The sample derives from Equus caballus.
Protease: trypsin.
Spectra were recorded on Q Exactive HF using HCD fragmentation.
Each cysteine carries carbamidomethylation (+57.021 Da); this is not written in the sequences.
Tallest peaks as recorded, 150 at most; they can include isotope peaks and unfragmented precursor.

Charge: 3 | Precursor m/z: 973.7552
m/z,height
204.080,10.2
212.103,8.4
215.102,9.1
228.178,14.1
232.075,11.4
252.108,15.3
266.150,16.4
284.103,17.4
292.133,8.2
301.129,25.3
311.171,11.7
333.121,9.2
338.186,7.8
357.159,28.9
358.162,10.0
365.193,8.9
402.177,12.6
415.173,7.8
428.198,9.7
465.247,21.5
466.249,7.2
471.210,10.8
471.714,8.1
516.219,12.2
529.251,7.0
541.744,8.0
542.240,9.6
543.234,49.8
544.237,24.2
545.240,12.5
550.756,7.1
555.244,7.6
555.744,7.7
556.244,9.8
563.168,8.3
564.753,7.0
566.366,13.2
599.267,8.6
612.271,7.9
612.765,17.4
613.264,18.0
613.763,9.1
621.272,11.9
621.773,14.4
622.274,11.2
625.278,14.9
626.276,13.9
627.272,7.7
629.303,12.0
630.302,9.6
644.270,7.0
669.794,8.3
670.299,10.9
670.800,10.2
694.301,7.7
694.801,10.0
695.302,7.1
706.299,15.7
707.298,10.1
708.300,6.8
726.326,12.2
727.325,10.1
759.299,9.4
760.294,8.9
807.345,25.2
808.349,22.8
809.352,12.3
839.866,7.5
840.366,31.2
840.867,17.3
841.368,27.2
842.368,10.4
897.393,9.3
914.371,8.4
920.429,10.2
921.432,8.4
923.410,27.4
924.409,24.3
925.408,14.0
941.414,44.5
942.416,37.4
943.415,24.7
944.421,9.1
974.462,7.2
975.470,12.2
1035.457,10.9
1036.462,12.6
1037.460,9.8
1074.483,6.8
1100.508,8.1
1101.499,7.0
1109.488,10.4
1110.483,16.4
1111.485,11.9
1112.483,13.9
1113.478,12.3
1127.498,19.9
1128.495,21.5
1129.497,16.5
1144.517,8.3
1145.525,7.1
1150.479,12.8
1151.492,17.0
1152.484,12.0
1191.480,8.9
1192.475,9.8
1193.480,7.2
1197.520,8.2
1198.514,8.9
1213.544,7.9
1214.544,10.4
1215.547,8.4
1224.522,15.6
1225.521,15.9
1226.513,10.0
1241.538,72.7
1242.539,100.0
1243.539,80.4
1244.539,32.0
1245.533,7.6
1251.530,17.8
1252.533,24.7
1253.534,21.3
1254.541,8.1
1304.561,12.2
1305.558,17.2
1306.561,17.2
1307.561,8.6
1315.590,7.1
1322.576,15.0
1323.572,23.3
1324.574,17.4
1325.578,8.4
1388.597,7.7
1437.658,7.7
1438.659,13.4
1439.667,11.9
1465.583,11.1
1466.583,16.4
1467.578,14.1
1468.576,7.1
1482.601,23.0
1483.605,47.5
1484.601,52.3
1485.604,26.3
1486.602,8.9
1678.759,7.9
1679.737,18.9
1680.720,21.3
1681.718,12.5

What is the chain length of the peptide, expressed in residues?
Number of residues: 24.

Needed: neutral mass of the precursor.
By the relation M = (m/z − 1.00728) × 3, M is 2918.244 Da.

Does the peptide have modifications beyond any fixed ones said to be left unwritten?
None to report.

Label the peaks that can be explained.
292.133 -> y2 +IC | 543.234 -> y4 +HN | 706.299 -> y5 +Y | 807.345 -> y6 +T | 920.429 -> y7 +I | 1035.457 -> y8 +D | 1150.479 -> y9 +D | 1251.530 -> y10 +T | 1322.576 -> y11 +A | 1482.601 -> y12 +C | 839.866 -> y14^2+ +PV | 215.102 -> b2 +DV | 465.247 -> b4 +LH | 625.278 -> b5 +C | 726.326 -> b6 +T | 840.366 -> b7 +N | 941.414 -> b8 +T | 471.210 -> b8^2+ | 1127.498 -> b9 +W | 1241.538 -> b10 +N | 621.272 -> b10^2+ | 669.794 -> b11^2+ +P | 1437.658 -> b12 +V | 1304.561 -> y11-H2O | 1465.583 -> y12-NH3 | 923.410 -> b8-H2O | 1109.488 -> b9-H2O | 555.244 -> b9-H2O^2+ | 612.271 -> b10-H2O^2+ | 612.765 -> b10-NH3^2+ | 1213.544 -> a10 | 311.171 -> internal NPV | 333.121 -> internal CAT | 357.159 -> internal PVC | 365.193 -> internal HNI | 402.177 -> internal NTW | 415.173 -> internal YHN | 428.198 -> internal PVCA | 516.219 -> internal NTWN | 644.270 -> internal PVCATD | 358.162 -> internal PVC isotope | 466.249 -> b4 isotope | 471.714 -> b8^2+ isotope | 544.237 -> y4 isotope | 545.240 -> y4 2nd isotope | 555.744 -> b9-H2O^2+ isotope | 556.244 -> b9-H2O^2+ 2nd isotope | 613.264 -> b10-NH3^2+ isotope | 613.763 -> b10-NH3^2+ 2nd isotope | 621.773 -> b10^2+ isotope | 622.274 -> b10^2+ 2nd isotope | 670.299 -> b11^2+ isotope | 670.800 -> b11^2+ 2nd isotope | 707.298 -> y5 isotope | 708.300 -> y5 2nd isotope | 727.325 -> b6 isotope | 808.349 -> y6 isotope | 809.352 -> y6 2nd isotope | 841.368 -> b7 isotope | 842.368 -> b7 2nd isotope | 921.432 -> y7 isotope | 924.409 -> b8-H2O isotope | 925.408 -> b8-H2O 2nd isotope | 942.416 -> b8 isotope | 943.415 -> b8 2nd isotope | 944.421 -> b8 3rd isotope | 1036.462 -> y8 isotope | 1037.460 -> y8 2nd isotope | 1128.495 -> b9 isotope | 1129.497 -> b9 2nd isotope | 1151.492 -> y9 isotope | 1214.544 -> a10 isotope | 1215.547 -> a10 2nd isotope | 1242.539 -> b10 isotope | 1243.539 -> b10 2nd isotope | 1244.539 -> b10 3rd isotope | 1252.533 -> y10 isotope | 1253.534 -> y10 2nd isotope | 1254.541 -> y10 3rd isotope | 1305.558 -> y11-H2O isotope | 1306.561 -> y11-H2O 2nd isotope | 1307.561 -> y11-H2O 3rd isotope | 1323.572 -> y11 isotope | 1324.574 -> y11 2nd isotope | 1325.578 -> y11 3rd isotope | 1438.659 -> b12 isotope | 1439.667 -> b12 2nd isotope | 1466.583 -> y12-NH3 isotope | 1467.578 -> y12-NH3 2nd isotope | 1468.576 -> y12-NH3 3rd isotope

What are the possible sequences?
DVLHCTNTWNPVCATDDITYHNIC
How sure: 0.99